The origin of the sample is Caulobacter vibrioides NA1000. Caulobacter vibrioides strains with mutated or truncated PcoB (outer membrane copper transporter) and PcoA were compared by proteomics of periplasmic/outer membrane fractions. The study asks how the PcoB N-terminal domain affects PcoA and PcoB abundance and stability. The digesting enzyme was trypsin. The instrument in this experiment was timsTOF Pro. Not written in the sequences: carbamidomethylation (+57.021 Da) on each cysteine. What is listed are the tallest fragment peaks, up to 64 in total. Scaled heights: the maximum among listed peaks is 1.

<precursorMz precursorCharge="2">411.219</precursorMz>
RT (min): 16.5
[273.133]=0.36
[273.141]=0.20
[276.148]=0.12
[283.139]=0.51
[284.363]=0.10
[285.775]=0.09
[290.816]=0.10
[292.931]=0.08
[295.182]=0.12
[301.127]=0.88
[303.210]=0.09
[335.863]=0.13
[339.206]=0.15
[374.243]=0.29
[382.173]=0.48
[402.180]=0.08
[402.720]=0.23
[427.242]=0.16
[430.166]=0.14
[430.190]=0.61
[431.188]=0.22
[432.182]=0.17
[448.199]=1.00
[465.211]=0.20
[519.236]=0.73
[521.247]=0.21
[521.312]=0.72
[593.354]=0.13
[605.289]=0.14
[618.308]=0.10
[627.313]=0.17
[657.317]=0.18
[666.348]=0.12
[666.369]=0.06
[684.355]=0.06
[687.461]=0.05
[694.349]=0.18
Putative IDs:
1. HYFAVGK, almost certain
Explained intensity: 52% | Cleavages seen: 4 of 6 | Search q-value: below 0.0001 | Organism: Caulobacter vibrioides | Neutral mass: 820.423 Da
Peak labels:
y(4)+: 374.243
y(5)+ +F: 521.312
b(2)+ +HY: 301.127
b(3)+ +F: 448.199
b(4)+ +A: 519.236
b(5)+ +V: 618.308
b(3)-H2O+: 430.190
b(6)-H2O+: 657.317
a(2)+: 273.133